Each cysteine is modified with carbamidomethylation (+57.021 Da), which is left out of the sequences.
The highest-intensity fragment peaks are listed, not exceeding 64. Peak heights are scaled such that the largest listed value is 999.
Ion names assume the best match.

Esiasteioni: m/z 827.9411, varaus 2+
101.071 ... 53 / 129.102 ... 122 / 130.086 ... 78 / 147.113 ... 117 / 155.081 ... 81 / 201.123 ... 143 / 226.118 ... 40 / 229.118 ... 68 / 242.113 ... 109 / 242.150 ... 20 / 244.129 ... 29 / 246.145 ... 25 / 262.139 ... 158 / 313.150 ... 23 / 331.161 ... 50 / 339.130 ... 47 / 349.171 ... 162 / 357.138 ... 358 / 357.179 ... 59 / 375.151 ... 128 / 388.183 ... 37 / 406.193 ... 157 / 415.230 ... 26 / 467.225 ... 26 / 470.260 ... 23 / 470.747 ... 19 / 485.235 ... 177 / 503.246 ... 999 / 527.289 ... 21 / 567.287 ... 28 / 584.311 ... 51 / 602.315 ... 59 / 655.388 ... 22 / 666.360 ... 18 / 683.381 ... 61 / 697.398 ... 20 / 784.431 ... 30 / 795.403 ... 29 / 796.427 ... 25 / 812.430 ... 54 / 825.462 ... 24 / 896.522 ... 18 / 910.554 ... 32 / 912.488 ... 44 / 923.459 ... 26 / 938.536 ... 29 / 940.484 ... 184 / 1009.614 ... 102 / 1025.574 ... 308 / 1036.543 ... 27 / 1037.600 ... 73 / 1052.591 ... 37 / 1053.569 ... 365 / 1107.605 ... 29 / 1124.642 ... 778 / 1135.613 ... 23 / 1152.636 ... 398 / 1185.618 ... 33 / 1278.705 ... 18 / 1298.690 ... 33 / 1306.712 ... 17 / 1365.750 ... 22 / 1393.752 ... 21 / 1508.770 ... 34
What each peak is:
m/z 147.113: y1 +K
m/z 262.139: y2 +D
m/z 349.171: y3 +S
m/z 406.193: y4 +G
m/z 503.246: y5 +P
m/z 602.315: y6 +V
m/z 1185.618: y11
m/z 229.118: b2 +DL
m/z 357.179: b3 +Q
m/z 470.260: b4 +L
m/z 683.381: b6 +GR
m/z 812.430: b7 +E
m/z 940.484: b8 +Q
m/z 470.747: b8++
m/z 1053.569: b9 +L
m/z 1152.636: b10 +V
m/z 1306.712: b12 +PG
m/z 1393.752: b13 +S
m/z 1508.770: b14 +D
m/z 129.102: y1-H2O
m/z 130.086: y1-NH3
m/z 244.129: y2-H2O
m/z 331.161: y3-H2O
m/z 388.183: y4-H2O
m/z 485.235: y5-H2O
m/z 666.360: b6-NH3
m/z 795.403: b7-NH3
m/z 923.459: b8-NH3
m/z 1036.543: b9-NH3
m/z 1135.613: b10-NH3
m/z 201.123: a2
m/z 655.388: a6
m/z 784.431: a7
m/z 912.488: a8
m/z 1025.574: a9
m/z 1124.642: a10
m/z 1365.750: a13
m/z 155.081: int(PG)
m/z 242.113: int(PGS)
m/z 242.150: int(LQ)
m/z 357.138: int(PGSD)
m/z 101.071: imm Q
Matches:
  DLQLGREQLVPGSDK: 98%
PTMs: none
Formula: C70H119N21O25
Calculated monoisotopic mass: 1653.8686 Da
Share of listed intensity explained: 87%
Observed mass: 1653.868 Da
Stretches of unproven order: D1-L2, G5-R6

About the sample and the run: Conditions of this sample: run type: standard. Note that fragmentation was by HCD. Material: synthetic peptides.